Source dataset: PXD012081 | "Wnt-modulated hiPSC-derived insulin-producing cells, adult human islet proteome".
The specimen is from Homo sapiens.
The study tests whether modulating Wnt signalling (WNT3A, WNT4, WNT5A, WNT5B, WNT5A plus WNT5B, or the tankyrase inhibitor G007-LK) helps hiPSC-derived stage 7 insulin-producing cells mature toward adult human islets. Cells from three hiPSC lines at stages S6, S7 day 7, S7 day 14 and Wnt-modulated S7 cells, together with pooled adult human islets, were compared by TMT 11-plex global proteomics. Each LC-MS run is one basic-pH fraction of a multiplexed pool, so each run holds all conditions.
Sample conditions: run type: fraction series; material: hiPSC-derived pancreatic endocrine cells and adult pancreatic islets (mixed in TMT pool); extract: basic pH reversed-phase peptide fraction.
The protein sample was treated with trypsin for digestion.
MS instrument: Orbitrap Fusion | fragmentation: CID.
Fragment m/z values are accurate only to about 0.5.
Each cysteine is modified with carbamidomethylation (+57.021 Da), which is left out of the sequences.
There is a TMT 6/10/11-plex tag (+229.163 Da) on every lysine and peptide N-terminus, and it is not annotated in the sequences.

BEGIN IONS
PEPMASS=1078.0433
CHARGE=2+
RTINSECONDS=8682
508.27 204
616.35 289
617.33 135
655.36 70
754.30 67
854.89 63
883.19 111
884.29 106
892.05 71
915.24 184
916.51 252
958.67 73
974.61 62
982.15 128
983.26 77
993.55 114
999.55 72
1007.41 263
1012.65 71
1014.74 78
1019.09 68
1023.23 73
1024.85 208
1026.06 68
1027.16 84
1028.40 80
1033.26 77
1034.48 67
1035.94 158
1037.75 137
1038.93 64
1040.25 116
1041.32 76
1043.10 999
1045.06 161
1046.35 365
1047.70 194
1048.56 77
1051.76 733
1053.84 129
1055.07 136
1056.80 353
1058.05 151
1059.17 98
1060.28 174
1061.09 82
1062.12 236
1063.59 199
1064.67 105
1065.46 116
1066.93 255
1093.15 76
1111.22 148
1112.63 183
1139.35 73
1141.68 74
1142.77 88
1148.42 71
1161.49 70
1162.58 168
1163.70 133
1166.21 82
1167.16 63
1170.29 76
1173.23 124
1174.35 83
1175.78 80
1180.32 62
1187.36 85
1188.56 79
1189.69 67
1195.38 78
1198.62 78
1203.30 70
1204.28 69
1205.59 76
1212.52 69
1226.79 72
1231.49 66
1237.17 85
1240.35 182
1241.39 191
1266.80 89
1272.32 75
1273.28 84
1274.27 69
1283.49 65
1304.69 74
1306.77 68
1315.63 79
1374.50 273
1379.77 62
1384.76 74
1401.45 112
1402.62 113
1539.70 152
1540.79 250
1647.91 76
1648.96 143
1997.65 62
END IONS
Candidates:
1. YDFVEVEEPSDGTILGR (0.90)
Modifications: only the fixed ones | Chemical formula: C93[13C]4H148N21[15N]O33 | Calculated mass: 2154.0684 Da | Backbone bonds with an ion: 4 of 16 | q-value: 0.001 | Protein match: Platelet-derived growth factor C (PDGFC, Q9NRA1) | Location: 106-122 | Protein's organism: Homo sapiens
Peak assignments: 508.27 is b2+ | 616.35 is y6+ | 617.33 is y6+ 13C | 655.36 is b3+ | 754.30 is b4+ | 1212.52 is a8+ | 1539.70 is b11+ | 1647.91 is y15+